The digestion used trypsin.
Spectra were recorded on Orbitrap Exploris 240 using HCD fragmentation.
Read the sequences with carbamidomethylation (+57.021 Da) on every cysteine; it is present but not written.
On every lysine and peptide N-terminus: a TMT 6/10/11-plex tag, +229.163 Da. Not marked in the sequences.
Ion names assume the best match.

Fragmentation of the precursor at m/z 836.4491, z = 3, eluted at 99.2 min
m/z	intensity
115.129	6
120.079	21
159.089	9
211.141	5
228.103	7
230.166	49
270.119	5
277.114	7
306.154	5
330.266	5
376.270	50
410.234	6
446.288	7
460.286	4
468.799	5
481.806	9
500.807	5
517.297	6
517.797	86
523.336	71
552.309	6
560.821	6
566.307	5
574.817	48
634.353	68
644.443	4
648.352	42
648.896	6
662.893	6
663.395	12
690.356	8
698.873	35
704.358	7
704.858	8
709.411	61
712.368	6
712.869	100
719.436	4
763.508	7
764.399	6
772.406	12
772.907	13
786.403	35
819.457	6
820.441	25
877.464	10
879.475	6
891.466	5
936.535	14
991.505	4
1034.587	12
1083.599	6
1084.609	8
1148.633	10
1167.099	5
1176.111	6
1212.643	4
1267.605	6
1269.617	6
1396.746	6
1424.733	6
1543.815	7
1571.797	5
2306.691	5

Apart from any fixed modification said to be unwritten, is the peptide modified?
No modification to report.

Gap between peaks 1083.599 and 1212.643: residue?
Peak-to-peak difference 129.044; matches glutamate (E), residue mass 129.043.

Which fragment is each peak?
376.270: y1
523.336: y2
709.411: y3
936.535: y5
1083.599: y6
1212.643: y7
644.443: b2
460.286: b4++
1034.587: b5
517.797: b5++
1148.633: b6
574.817: b6++
648.352: b7++
1424.733: b8
712.869: b8++
1571.797: b9
786.403: b9++
819.457: y4-H2O
820.441: y4-NH3
566.307: b6-NH3++
704.358: b8-NH3++
763.508: a3
1396.746: a8
1543.815: a9
277.114: int FE
120.079: imm. F
159.089: imm. W
230.166: intact tag
704.858: b8-NH3++ isotope
1084.609: y6 isotope

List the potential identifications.
GKFQDNFEFVQWFK
Assignment confidence: 99%

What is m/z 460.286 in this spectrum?
It is b4++ at m/z 460.286: the first 4 residues (GKFQ), charge 2+.

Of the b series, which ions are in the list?
b2, b4, b5, b6, b7, b8 and b9.

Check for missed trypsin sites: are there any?
The sequence shows 1: after K2.